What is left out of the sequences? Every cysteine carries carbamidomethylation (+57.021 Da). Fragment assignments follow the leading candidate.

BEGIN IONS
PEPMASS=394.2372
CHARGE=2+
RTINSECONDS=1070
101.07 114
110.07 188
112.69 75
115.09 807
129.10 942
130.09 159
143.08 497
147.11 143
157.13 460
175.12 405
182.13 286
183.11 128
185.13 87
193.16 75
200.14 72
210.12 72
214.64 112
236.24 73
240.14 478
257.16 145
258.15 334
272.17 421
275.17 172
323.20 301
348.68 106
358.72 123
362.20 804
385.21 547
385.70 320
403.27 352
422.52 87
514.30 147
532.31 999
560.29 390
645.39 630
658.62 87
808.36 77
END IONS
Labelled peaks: 147.11 y1 +K, 275.17 y2 +Q, 403.27 y3 +K, 532.31 y4 +E, 645.39 y5 +I, 323.20 y5++, 358.72 y6++ +A, 143.08 b2 +AA, 385.21 b4 +IE, 257.16 b5++ +K, 129.10 y1-H2O, 130.09 y1-NH3, 258.15 y2-NH3, 514.30 y4-H2O, 115.09 a2, 157.13 int AI-CO, 185.13 int AI, 101.07 Q immonium
Putative IDs:
1) AAIEKQK (secure)
Matched intensity: 62%
Protein match: Isoleucine--tRNA ligase, mitochondrial (IARS2, Q9NSE4)
Residues: 190-196
Species: Homo sapiens

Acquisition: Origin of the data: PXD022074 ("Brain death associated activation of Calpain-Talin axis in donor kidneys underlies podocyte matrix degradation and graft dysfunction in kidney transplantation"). The sample was sourced from Homo sapiens. The sample: run type: fraction series; material: kidney cortex biopsy, pooled; fraction: gel slice 07. Protease: trypsin. The instrument was Q Exactive HF.